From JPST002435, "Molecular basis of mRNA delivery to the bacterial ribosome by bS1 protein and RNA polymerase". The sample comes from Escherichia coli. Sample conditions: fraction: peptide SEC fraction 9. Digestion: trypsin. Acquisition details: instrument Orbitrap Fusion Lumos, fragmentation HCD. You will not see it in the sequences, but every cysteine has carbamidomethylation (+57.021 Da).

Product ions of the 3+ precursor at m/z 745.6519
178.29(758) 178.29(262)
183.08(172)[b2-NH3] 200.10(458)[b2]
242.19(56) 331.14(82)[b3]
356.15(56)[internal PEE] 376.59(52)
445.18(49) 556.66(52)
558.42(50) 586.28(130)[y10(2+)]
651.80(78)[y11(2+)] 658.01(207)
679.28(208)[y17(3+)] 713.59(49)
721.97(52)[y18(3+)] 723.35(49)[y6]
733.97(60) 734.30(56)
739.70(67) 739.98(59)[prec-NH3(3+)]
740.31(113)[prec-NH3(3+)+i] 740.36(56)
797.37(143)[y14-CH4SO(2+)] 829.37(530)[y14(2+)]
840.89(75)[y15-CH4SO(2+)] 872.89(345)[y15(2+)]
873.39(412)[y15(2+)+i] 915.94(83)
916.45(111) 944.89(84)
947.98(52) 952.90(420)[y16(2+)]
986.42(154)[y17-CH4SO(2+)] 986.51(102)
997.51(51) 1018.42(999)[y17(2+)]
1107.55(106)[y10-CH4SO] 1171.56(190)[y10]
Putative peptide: AQMCSPEEMPHDVVTM[Oxidation]NSR
Confidence: fairly confident, 90%
Also possible: none close
Mods: oxidation on M16
Theoretical neutral mass: 2233.9224 Da
Share of listed intensity explained: 68%
Backbone bonds with an ion: 8 of 18
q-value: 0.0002
Protein: Regulator of nucleoside diphosphate kinase (rnk, P0AFW6)
Residues: 41-59
Measured neutral mass: 2233.934 Da
Stretches of unproven order: P6-E8, P10-V13, V14-R19